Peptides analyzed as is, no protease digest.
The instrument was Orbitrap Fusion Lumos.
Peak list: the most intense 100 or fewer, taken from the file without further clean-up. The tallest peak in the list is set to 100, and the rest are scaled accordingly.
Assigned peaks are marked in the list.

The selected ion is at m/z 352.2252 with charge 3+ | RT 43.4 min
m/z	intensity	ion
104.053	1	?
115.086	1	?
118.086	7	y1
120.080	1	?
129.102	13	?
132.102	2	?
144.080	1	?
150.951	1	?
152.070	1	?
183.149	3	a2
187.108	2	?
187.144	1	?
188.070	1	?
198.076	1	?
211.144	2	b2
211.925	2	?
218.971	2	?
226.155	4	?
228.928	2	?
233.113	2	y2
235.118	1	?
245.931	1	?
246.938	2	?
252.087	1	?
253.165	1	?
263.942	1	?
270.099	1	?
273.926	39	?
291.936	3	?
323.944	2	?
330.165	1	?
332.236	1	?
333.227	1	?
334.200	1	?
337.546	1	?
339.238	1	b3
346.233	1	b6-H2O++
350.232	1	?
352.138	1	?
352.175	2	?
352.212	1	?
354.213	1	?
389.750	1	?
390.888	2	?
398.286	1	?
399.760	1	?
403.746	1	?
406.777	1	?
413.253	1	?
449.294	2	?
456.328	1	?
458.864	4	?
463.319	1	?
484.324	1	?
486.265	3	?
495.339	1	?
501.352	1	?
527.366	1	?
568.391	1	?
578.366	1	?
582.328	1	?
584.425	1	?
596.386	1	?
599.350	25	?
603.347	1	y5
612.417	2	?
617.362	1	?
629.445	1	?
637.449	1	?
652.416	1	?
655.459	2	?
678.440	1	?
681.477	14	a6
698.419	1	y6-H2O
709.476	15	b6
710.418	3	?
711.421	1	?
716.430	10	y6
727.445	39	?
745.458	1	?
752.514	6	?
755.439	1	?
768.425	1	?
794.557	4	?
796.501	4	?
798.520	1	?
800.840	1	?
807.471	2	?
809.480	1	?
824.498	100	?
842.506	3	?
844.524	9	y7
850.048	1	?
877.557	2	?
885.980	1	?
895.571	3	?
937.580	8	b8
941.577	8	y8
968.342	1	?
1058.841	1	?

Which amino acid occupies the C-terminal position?
V, that is, valine.

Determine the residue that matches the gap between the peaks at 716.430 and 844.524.
Here the gap is 128.094, a match for lysine (K) with its residue mass of 128.095.

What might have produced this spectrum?
LPKLRTLDV, 99%

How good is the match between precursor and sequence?
The error is -0.8 ppm relative to the theoretical m/z of 352.2255.

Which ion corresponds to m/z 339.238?
For m/z 339.238, the assignment is b3: the first 3 residues (LPK), charge 1+.

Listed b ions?
b2, b3, b6 and b8.

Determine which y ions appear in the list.
y1, y2, y5, y6, y7 and y8.